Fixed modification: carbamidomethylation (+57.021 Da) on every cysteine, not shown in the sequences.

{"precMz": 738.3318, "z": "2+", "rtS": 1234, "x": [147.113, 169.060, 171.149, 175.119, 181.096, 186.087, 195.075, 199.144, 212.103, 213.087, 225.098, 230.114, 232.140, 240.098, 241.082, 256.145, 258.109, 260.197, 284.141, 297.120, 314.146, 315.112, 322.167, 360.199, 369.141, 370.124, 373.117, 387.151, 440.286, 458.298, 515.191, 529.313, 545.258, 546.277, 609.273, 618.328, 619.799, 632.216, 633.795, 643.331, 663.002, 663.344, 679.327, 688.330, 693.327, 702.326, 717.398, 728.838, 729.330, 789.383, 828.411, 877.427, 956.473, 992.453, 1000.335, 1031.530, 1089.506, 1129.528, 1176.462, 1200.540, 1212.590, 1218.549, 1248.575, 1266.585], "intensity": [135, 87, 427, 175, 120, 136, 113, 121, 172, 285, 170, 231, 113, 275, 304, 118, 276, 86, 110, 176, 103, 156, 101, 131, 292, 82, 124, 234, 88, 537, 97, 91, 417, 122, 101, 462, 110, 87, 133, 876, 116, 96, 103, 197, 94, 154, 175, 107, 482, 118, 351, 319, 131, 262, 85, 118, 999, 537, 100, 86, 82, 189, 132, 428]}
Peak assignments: y(1) +K 147.113; y(2) +L 260.197; y(4) +PT 458.298; y(5) +C 618.328; y(6) +V 717.398; y(7) +C 877.427; y(8) +D 992.453; y(9) +P 1089.506; y(9)++ 545.258; y(10) +E 1218.549; b(2) +QE 258.109; b(3) +E 387.151; y(4)-H2O 440.286; y(10)-H2O 1200.540; b(2)-H2O 240.098; b(2)-NH3 241.082; b(3)-H2O 369.141; b(3)-NH3 370.124; a(2) 230.114; p-H2O++ 729.330; int PD 213.087; int PDC 373.117; int PDCVC 632.216
Possible identities:
#1 QEEPDCVCPTLK - confident, 99%
Modifications: only the fixed ones
Formula: C60H98N16O23S2
Precursor mass error: +3.9 ppm
Bonds covered: 9 of 11
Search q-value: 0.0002

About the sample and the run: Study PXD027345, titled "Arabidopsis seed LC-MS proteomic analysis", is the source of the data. Sample from Arabidopsis thaliana. enzyme=trypsin. Fragmentation by HCD; spectra measured on Q Exactive HF.